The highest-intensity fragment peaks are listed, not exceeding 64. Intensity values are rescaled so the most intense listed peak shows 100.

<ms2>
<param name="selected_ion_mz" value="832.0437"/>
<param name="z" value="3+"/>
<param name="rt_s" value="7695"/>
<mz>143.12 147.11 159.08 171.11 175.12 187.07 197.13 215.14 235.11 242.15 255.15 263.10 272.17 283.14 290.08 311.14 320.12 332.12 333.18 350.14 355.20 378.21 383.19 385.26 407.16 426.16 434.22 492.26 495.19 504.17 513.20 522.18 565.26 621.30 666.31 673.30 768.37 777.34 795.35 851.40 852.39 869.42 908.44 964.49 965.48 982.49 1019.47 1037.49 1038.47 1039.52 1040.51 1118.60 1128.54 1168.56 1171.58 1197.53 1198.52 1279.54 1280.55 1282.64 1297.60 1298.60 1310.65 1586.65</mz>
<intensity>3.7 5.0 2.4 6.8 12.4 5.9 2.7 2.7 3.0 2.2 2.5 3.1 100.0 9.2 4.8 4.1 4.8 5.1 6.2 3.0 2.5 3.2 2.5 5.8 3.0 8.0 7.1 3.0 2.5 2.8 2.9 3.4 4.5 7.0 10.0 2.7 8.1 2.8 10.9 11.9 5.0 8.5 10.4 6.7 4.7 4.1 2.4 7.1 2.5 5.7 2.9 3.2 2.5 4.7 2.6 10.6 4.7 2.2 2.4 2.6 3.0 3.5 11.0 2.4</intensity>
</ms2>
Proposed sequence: (+27.99)-VIHNEFTLGEEC(+57.02)ELETMTGEK
ID confidence: probable, 85%
Formula: C105H164N26O40S2
Calculated mass: 2493.1040 Da
Mass error: +2.1 ppm
Share of listed intensity explained: 36%
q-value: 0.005
Source protein: Fatty acid-binding protein, liver (Fabp1, P02692)
Observed mass: 2493.109 Da
Residues whose order the peaks leave open: V1-H3, G19-E20
Peak assignments: 851.40: b7-H2O | 795.35: y7 | 908.44: y8 | 666.31: y6 | 869.42: b7 | 768.37: b6 | 434.22: y4 | 1037.49: y9 | 621.30: b5 | 964.49: b8-H2O | 333.18: y3 | 1039.52: b9 | 852.39: b7-NH3 | 147.11: y1 | 965.48: b8-NH3 | 1168.56: b10 | 565.26: y5 | 982.49: b8 | 1298.60: b11 M+1 | 378.21: b3 | 1297.60: b11 | 492.26: b4 | 777.34: y7-H2O | 1019.47: y9-H2O

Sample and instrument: The biological source of the sample is Rattus norvegicus. Conditions of this sample: strain: Sprague-Dawley; material: liver; treatment: none (standard diet alone); dose: 0 mg/kg body weight; medium: standard diet; time: 12 weeks. The protease here was trypsin. Acquisition details: instrument Q Exactive, fragmentation HCD.